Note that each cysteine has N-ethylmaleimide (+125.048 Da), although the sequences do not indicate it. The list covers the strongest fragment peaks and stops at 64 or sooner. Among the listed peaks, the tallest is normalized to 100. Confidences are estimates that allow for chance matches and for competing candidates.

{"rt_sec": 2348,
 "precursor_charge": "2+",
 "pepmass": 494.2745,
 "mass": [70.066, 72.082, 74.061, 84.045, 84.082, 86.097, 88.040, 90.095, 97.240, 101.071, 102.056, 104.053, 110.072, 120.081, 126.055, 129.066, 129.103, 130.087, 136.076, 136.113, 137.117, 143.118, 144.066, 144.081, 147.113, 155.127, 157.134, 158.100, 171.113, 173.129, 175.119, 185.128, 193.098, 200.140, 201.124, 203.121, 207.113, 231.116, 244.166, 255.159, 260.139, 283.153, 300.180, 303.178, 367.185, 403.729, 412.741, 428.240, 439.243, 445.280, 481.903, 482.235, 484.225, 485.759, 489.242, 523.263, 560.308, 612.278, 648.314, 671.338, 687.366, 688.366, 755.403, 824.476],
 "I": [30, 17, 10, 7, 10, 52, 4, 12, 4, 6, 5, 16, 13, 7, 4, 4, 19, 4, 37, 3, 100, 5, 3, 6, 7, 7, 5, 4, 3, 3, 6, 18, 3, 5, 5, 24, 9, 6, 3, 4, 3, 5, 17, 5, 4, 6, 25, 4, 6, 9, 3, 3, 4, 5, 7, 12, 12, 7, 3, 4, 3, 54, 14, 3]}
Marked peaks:
84.05,Imm-Q-NH3
86.10,Imm-L/I
88.04,Imm-D
101.07,Imm-Q
120.08,Imm-F
136.08,Imm-Y
185.13,y1
283.15,b2-NH3
300.18,b2
412.74,y6^2+
428.24,b3
445.28,y3
485.76,precursor-NH3^2+
560.31,y4
671.34,y5-NH3
688.37,y5
824.48,y6
Top hit: YK[Label:13C(6)15N(2)]QDLFR[Label:13C(6)15N(4)]
Reliability: very strong
Other candidates: n/a
Mods: a heavy SILAC label on K2 and a heavy SILAC label on R7 | Monoisotopic mass: 986.5304 Da | Intensity explained: 38% | Backbone bonds with an ion: 5 of 6 | Order taken from the database: L5-F6

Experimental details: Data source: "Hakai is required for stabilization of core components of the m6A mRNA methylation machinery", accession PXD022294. Sample organism: Drosophila melanogaster. The digest was prepared with trypsin. The instrument in this experiment was Q Exactive Plus; ions were fragmented by HCD.